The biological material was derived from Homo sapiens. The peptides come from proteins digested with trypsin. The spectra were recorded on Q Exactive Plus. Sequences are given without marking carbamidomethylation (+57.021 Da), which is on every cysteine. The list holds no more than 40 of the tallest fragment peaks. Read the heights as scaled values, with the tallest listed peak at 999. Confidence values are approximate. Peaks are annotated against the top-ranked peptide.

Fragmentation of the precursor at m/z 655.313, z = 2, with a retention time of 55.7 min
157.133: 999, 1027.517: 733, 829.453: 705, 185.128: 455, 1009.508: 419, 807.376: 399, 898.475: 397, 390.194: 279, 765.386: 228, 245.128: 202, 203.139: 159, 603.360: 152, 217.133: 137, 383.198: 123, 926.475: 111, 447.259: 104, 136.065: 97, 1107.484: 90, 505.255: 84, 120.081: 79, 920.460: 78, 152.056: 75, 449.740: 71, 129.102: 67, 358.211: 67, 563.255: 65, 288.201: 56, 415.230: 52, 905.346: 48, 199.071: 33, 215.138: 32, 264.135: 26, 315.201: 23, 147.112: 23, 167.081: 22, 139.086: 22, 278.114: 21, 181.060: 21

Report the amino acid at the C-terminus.
A (alanine).

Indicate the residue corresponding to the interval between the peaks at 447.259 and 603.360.
With a residue mass of 156.101, arginine (R) matches the gap of 156.101.

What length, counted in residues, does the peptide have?
Its length is 11 residues.

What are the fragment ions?
203.139 y2, 447.259 y4, 603.360 y5, 829.453 y7, 415.230 y7²⁺, 563.255 y9²⁺, 185.128 b2, 1107.484 b9, 898.475 y8-H3PO4, 449.740 y8-H3PO4²⁺, 1027.517 y9-H3PO4, 765.386 b7-H3PO4, 1009.508 b9-H3PO4, 505.255 b9-H3PO4²⁺, 157.133 a2, 217.133 int(PF-CO), 245.128 int(PF), 358.211 int(PFL), 120.081 imm(F)

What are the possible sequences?
ALES[Phospho]PERPFLA
Estimated confidence: 99%